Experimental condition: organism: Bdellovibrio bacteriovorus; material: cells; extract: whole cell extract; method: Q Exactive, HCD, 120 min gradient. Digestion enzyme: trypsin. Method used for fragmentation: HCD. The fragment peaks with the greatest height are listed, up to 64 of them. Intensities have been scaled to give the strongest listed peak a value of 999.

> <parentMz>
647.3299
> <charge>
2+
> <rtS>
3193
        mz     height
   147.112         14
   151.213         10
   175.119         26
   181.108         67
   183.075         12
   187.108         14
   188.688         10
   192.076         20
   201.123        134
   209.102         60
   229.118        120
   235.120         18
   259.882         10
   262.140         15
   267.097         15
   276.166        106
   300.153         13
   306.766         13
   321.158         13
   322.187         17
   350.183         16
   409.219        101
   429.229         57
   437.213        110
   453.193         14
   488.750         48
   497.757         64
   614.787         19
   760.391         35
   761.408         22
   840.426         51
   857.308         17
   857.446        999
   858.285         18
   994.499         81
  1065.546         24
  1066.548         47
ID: DIAHPLNQETR, 99%
PTMs: none | Calculated monoisotopic mass: 1292.6473 Da | Error: -1.6 ppm | Matched intensity: 88% | Backbone bonds with an ion: 6 of 10 | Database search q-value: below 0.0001 | Measured neutral mass: 1292.645 Da
Fragment annotation: 857.446 y7+ | 201.123 a2+ | 229.118 b2+ | 437.213 b4+ | 276.166 y2+ | 409.219 a4+ | 994.499 y8+ | 181.108 int AH-CO | 497.757 y8++ | 209.102 int AH | 429.229 y7++ | 840.426 y7-NH3+ | 488.750 y8-H2O++ | 760.391 y6+ | 175.119 y1+ | 1065.546 y9+ | 235.120 int HP | 322.187 int IAH | 300.153 b3+